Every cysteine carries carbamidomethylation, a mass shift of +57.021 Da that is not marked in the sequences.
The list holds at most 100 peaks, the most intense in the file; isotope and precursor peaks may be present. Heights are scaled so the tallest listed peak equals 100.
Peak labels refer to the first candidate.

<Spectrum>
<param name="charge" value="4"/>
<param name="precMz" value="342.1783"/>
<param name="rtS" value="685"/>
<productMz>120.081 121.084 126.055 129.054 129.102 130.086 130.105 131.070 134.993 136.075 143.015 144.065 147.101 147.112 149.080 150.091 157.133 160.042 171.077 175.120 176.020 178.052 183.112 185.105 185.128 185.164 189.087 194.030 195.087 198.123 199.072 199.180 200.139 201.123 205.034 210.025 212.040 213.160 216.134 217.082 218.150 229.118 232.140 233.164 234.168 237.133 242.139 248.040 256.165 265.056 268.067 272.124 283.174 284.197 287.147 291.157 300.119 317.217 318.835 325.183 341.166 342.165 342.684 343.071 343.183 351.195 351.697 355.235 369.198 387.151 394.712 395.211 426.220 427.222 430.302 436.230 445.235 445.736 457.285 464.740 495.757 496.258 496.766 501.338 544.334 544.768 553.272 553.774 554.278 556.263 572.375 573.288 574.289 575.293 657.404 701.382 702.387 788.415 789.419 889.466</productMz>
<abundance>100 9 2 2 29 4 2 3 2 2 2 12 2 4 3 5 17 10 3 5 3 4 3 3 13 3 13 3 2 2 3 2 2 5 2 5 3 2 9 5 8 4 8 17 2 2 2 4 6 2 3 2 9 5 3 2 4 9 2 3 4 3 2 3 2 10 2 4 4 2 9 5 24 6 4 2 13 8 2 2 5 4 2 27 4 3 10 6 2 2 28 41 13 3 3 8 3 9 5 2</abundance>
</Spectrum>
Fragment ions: 175.120 -> y(1) +R, 232.140 -> y(2) +G, 369.198 -> y(3) +H, 185.105 -> y(3) 2+, 426.220 -> y(4) +G, 573.288 -> y(5) +F, 287.147 -> y(5) 2+, 701.382 -> y(6) +K, 351.195 -> y(6) 2+, 788.415 -> y(7) +S, 394.712 -> y(7) 2+, 889.466 -> y(8) +T, 445.235 -> y(8) 2+, 495.757 -> y(9) 2+ +T, 553.272 -> y(10) 2+ +D, 556.263 -> y(5)-NH3, 436.230 -> y(8)-H2O 2+, 233.164 -> a(2), 171.077 -> internal-TS-H2O, 189.087 -> internal-TS, 195.087 -> internal-GH, 198.123 -> internal-SK-H2O, 199.072 -> internal-DT-H2O, 201.123 -> internal-ID-CO, 216.134 -> internal-SK, 217.082 -> internal-DT, 229.118 -> internal-ID, 120.081 -> Imm-F, 121.084 -> Imm-F iso1, 234.168 -> a(2) iso1, 351.697 -> y(6) 2+ iso1, 395.211 -> y(7) 2+ iso1, 427.222 -> y(4) iso1, 445.736 -> y(8) 2+ iso1, 496.258 -> y(9) 2+ iso1, 553.774 -> y(10) 2+ iso1, 554.278 -> y(10) 2+ iso2, 574.289 -> y(5) iso1, 575.293 -> y(5) iso2, 702.387 -> y(6) iso1, 789.419 -> y(7) iso1
Match: FIDTTSKFGHGR (prob. 0.99)
Mods: none
Chemical formula: C61H92N18O18
Calculated mass: 1364.6837 Da
Mass error: +0.3 ppm
Share of listed intensity explained: 56%
Source protein: Large ribosomal subunit protein uL3 (Rpl3, P27659)
Organism: Mus musculus
Order taken from the database: F1-I2

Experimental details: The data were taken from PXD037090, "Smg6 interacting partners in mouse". The sample derives from Mus musculus. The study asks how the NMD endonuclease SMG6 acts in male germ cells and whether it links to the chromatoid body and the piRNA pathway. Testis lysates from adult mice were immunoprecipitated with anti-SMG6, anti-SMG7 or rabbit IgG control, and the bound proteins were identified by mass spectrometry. Recorded for this sample: material: testis lysate; treatment: immunoprecipitation with anti-SMG6. The digest was prepared with trypsin. The measurements used LTQ Orbitrap Elite as the mass spectrometer and HCD for fragmentation.